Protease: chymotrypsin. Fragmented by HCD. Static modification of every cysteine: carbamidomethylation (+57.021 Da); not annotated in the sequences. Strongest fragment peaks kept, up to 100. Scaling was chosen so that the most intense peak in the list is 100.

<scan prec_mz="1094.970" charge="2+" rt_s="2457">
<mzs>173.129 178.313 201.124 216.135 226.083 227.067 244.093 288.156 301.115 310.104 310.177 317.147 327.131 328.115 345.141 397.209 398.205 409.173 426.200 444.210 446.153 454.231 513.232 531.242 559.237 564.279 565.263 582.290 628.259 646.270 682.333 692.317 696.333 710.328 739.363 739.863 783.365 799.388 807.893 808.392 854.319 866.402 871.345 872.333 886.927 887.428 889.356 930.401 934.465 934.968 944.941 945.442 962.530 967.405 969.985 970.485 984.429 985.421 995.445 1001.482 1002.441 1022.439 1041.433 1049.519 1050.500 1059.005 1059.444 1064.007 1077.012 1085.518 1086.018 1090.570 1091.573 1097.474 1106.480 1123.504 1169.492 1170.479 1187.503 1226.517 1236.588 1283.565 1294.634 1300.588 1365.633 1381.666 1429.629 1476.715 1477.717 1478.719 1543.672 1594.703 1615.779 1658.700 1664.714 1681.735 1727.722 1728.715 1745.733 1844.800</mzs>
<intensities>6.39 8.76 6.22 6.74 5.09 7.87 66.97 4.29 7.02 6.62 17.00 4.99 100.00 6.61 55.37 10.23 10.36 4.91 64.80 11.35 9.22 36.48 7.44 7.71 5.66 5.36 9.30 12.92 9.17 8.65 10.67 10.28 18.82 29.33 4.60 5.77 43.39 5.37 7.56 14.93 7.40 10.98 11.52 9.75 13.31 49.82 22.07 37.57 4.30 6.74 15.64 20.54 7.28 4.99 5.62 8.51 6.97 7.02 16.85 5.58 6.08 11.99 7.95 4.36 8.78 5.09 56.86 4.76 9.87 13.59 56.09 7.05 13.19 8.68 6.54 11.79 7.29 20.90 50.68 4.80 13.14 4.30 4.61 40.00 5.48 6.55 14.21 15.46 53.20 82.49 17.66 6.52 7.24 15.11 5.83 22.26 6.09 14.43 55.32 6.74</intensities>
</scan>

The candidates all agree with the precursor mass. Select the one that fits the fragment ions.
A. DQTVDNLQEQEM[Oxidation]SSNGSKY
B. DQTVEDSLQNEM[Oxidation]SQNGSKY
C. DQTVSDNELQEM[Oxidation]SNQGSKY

Answer: C, DQTVSDNELQEM[Oxidation]SNQGSKY. Matched ions (b and y): 11 for A, 12 for B and 22 for C.

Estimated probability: 99%
Peak labels: TV-CO internal (173.129); TV internal (201.124); SK internal (216.135); b2-H2O (226.083); b2-NH3 (227.067); b2 (244.093); TVS internal (288.156); y2 (310.177); a3 (317.147); b3-H2O (327.131); b3-NH3 (328.115); b3 (345.141); y3 (397.209); b4-H2O (426.200); b4 (444.210); SDNE internal (446.153); y4 (454.231); b5-H2O (513.232); b5 (531.242); y5-H2O (564.279); y5-NH3 (565.263); y5 (582.290); b6-H2O (628.259); b6 (646.270); y6 (696.333); y7 (783.365); y8-CH4SO (866.402); b8-H2O (871.345); b8-NH3 (872.333); b8 (889.356); y8 (930.401); b9-H2O (984.429); b9-NH3 (985.421); y9-CH4SO (995.445); b9 (1002.441); y9-H2O (1041.433); y9 (1059.444); y10-CH4SO (1123.504); y10-H2O (1169.492); y10-NH3 (1170.479); y10 (1187.503); y11-CH4SO (1236.588); y11-NH3 (1283.565); y11 (1300.588); y12-CH4SO (1365.633); y12 (1429.629); y13 (1543.672); y14-CH4SO (1594.703); y14 (1658.700); y15-CH4SO (1681.735); y15-H2O (1727.722); y15-NH3 (1728.715); y15 (1745.733); y16 (1844.800)